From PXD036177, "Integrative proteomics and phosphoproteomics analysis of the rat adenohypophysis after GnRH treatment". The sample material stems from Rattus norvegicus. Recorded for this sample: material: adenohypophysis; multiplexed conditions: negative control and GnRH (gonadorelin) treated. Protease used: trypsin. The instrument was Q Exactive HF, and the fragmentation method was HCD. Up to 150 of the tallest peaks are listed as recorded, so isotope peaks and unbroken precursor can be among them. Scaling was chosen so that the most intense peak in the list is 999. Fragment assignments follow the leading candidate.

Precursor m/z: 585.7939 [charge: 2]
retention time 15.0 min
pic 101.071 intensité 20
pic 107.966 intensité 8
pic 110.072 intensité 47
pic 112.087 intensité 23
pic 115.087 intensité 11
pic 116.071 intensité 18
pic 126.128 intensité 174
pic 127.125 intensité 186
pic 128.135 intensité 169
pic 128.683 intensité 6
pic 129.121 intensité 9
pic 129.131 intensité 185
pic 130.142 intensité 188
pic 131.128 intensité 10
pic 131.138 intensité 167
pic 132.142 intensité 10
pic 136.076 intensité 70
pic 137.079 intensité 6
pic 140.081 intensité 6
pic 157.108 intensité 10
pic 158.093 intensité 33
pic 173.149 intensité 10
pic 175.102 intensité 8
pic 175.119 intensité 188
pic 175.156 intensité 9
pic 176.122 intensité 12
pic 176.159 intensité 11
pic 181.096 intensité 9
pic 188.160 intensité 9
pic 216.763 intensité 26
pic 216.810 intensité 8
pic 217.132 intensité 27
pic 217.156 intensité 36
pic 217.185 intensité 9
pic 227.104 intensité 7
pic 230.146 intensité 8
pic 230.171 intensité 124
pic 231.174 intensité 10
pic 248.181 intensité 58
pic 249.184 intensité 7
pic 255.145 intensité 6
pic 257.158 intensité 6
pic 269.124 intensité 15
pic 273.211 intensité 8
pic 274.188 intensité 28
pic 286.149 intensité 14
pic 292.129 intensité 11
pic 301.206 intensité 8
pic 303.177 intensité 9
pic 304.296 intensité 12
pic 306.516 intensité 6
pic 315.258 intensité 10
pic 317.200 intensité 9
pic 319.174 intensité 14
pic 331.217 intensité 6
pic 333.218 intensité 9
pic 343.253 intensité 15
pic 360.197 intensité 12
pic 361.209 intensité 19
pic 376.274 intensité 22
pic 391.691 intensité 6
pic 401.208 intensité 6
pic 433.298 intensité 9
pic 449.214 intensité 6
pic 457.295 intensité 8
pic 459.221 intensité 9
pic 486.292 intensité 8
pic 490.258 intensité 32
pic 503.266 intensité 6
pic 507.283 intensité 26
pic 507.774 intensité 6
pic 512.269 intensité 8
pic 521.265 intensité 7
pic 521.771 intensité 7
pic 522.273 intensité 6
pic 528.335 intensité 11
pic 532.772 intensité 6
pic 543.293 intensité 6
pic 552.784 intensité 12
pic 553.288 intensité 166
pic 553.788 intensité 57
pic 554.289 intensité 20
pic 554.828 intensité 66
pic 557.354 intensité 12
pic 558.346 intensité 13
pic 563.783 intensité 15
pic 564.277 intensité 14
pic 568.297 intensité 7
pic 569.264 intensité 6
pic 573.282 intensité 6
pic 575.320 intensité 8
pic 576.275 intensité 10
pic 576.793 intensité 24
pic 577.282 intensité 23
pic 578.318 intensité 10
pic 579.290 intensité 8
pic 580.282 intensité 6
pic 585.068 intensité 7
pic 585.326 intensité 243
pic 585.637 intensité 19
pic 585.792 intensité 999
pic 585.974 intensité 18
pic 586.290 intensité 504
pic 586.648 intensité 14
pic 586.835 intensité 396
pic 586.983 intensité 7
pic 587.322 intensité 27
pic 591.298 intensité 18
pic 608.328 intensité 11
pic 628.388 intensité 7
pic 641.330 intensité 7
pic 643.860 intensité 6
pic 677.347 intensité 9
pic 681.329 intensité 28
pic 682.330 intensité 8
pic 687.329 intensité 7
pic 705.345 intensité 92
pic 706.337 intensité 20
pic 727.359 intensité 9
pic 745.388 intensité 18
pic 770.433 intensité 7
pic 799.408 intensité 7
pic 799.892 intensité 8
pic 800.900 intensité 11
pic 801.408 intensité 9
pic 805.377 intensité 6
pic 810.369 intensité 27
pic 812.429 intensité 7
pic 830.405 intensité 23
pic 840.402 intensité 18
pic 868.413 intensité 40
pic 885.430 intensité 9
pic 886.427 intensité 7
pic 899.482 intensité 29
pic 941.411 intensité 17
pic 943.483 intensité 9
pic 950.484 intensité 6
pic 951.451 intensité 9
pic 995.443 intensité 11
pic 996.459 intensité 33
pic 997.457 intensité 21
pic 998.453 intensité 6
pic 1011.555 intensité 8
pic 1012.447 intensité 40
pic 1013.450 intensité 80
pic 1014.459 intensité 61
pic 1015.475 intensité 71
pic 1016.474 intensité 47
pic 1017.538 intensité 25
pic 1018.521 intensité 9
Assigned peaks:
y1+ 175.119
y2+ 303.177
y4+ 580.282
y5+ 681.329
y6+ 810.369
b1+ 361.209
b2+ 490.258
b3+ 591.298
b4+ 705.345
b5+ 868.413
b6+ 996.459
y1-H2O+ 157.108
y1-NH3+ 158.093
y2-NH3+ 286.149
y3-NH3+ 449.214
b3-H2O+ 573.282
b4-H2O+ 687.329
a1+ 333.218
a4+ 677.347
p-H2O++ 576.793
p-NH3++ 577.282
p++ 585.792
Q immonium 101.071
R-NH3 immonium 112.087
Y immonium 136.076
intact tag 230.171
reporter ion 126.128
reporter ion 127.125
reporter ion 128.135
reporter ion 129.131
reporter ion 130.142
reporter ion 131.138
reporter ion isotope 132.142
Y immonium isotope 137.079
y1+ isotope 176.122
intact tag isotope 231.174
p++ isotope 586.290
y5+ isotope 682.330
b6+ isotope 997.457
b6+ 2nd isotope 998.453
Potential peptides:
  (+229.16)-METNYQR | very strong
Theoretical neutral mass: 1169.5702 Da | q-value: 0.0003